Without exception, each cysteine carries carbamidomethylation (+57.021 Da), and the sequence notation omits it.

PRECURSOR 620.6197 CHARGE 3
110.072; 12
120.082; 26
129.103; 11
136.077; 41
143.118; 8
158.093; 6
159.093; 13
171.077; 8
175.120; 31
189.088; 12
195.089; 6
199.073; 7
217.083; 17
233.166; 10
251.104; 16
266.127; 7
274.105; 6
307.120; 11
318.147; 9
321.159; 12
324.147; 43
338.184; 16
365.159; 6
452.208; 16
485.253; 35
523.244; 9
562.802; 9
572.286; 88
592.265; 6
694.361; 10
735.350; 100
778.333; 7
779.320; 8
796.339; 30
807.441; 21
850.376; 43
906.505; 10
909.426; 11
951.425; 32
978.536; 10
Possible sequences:
- WHQASEGLTDYSFYR, 99%
Modifications: none
Molecular formula: C85H114N22O26
Explained intensity: 83%
Backbone bonds with an ion: 11 of 14
Taxon: Homo sapiens
Measured neutral mass: 1858.837 Da
Order not shown by the fragments: W1-H2, S5-G7
Matched peaks:
mz,ion
110.072,imm. H
120.082,imm. F
136.077,imm. Y
158.093,y1-NH3
159.093,imm. W
175.120,y1
189.088,internal SE-CO
199.073,internal SE-H2O
217.083,internal SE
251.104,internal YS
266.127,internal HQ
274.105,internal SEG
321.159,y2-NH3
324.147,b2
338.184,y2
452.208,b3
485.253,y3
523.244,b4
572.286,y4
592.265,b5-H2O
735.350,y5
778.333,b7-H2O
779.320,b7-NH3
796.339,b7
850.376,y6
909.426,b8
951.425,y7

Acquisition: The sample was sourced from Homo sapiens. MS/MS fragmentation: HCD.